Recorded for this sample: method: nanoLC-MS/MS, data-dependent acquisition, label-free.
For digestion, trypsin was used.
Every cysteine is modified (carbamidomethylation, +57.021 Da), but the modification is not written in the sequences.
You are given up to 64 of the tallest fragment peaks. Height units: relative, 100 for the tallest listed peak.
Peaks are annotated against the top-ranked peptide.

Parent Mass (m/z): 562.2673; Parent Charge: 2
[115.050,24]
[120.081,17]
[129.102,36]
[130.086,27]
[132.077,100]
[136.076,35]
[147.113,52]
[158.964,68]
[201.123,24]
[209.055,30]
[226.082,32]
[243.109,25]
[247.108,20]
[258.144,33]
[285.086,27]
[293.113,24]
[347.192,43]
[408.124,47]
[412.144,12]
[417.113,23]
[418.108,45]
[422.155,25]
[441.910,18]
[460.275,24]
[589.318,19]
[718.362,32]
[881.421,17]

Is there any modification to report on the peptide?
Yes. Mods: deamidation on Q5.

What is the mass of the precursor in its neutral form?
1122.520 Da. Working: subtract the proton mass 1.00728 from the m/z, then multiply by 2.

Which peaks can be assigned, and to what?
y1-H2O+ at 129.10, y1-NH3+ at 130.09, imm. Y at 136.08, y1+ at 147.11, b2-NH3+ at 226.08, b2+ at 243.11, y2-H2O+ at 258.14, y3+ at 347.19, int. YEQ(+0.98) at 422.16, y4+ at 460.28, y5+ at 589.32, y6+ at 718.36, y7+ at 881.42

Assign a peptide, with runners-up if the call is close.
NQYEQ(+0.98)LAEK
Conf.: 99%

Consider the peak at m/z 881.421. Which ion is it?
The m/z 881.421 peak is y7+, meaning the last 7 residues (YEQLAEK), charge 1+.